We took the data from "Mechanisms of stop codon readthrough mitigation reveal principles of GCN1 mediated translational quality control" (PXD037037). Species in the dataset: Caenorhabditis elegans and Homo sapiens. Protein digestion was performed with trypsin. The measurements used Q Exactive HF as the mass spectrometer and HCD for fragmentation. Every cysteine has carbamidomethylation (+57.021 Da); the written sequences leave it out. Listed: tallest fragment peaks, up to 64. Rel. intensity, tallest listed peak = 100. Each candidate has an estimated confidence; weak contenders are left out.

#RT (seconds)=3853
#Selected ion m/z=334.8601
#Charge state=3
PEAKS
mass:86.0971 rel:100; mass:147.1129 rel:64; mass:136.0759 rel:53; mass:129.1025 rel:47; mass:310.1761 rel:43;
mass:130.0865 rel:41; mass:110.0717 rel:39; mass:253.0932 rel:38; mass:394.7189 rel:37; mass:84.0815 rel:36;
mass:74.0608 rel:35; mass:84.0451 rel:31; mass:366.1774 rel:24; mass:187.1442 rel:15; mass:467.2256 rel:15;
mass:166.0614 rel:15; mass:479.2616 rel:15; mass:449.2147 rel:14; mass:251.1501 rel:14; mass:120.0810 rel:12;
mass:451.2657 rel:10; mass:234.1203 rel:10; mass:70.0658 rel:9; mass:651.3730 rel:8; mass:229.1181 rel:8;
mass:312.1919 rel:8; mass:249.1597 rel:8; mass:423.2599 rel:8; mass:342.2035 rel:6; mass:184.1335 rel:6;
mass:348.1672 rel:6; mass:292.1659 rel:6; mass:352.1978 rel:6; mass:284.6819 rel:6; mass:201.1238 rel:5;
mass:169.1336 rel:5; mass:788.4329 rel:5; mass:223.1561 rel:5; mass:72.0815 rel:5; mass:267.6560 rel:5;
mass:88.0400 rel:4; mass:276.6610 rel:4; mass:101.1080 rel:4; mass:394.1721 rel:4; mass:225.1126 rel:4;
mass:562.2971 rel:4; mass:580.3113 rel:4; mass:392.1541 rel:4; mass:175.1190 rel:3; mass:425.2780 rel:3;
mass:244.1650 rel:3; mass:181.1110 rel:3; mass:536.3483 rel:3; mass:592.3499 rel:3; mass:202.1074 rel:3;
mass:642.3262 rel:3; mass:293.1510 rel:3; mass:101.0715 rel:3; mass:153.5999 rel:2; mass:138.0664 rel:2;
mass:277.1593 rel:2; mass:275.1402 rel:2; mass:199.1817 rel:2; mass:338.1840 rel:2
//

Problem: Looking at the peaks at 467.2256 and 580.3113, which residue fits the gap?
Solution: The match is leucine or isoleucine (L/I): gap 113.0857, residue mass 113.0841.

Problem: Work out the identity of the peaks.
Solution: 147.11 y1 +K; 74.06 y1²⁺; 310.18 y2 +Y; 423.26 y3 +L; 536.35 y4 +L; 651.37 y5 +D; 788.43 y6 +H; 394.72 y6²⁺; 451.27 y7²⁺ +I; 352.20 b3 +TIH; 467.23 b4 +D; 234.12 b4²⁺; 580.31 b5 +L; 129.10 y1-H2O; 130.09 y1-NH3; 292.17 y2-H2O; 293.15 y2-NH3; 449.21 b4-H2O; 225.11 b4-H2O²⁺; 562.30 b5-H2O; 187.14 a2; 201.12 internal DL-CO; 223.16 internal IH-CO; 229.12 internal DL; 251.15 internal IH; 253.09 internal HD; 342.20 internal DLL; 366.18 internal IHD; 479.26 internal IHDL; 84.08 immonium K-NH3; 86.10 immonium L/I; 88.04 immonium D; 101.11 immonium K; 110.07 immonium H; 136.08 immonium Y

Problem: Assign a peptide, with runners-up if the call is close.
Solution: TIHDLLYK
How sure: very high

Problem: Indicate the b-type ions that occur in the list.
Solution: b3, b4 and b5.

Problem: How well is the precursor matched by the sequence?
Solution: m/z (calc) = 334.8588; error = +3.9 ppm.

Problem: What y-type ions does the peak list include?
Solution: y1, y2, y3, y4, y5, y6 and y7.

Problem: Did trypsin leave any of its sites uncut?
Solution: None present.